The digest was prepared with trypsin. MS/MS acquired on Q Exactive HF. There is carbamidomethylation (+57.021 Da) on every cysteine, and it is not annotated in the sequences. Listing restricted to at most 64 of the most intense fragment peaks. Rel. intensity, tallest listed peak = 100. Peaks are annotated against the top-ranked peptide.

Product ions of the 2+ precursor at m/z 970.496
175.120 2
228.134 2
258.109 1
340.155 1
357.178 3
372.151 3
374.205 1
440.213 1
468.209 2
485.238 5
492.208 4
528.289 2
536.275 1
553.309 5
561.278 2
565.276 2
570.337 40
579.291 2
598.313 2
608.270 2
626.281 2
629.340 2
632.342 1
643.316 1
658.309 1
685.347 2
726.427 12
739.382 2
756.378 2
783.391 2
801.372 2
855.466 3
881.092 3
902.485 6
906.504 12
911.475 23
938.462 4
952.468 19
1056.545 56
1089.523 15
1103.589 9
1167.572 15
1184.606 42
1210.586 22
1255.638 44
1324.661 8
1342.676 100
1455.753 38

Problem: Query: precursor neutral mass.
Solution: It is 1938.977 Da, since (m/z − 1.00728) × 2 gives that value.

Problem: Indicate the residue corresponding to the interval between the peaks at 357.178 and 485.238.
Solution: Here the gap is 128.060, a match for glutamine (Q) with its residue mass of 128.059.

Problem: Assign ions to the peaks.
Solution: 175.120 -> y1, 228.134 -> b2, 258.109 -> int(EQ), 340.155 -> b3-NH3, 357.178 -> b3, 372.151 -> int(NEQ), 468.209 -> b4-NH3, 485.238 -> b4, 553.309 -> y5-NH3, 570.337 -> y5, 598.313 -> b5, 685.347 -> b6, 726.427 -> y7, 756.378 -> b7, 855.466 -> y8, 1056.545 -> y11, 1167.572 -> y12-NH3, 1184.606 -> y12, 1255.638 -> y13, 1324.661 -> y14-H2O, 1342.676 -> y14, 1455.753 -> y15

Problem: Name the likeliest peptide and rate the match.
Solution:
  LNEQLSAQSGGEGVPQVAR (0.99)

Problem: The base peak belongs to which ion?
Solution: m/z 1342.676 is identified as y14, representing the last 14 residues (SAQSGGEGVPQVAR), charge 1+.

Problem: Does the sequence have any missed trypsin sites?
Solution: No missed cleavages.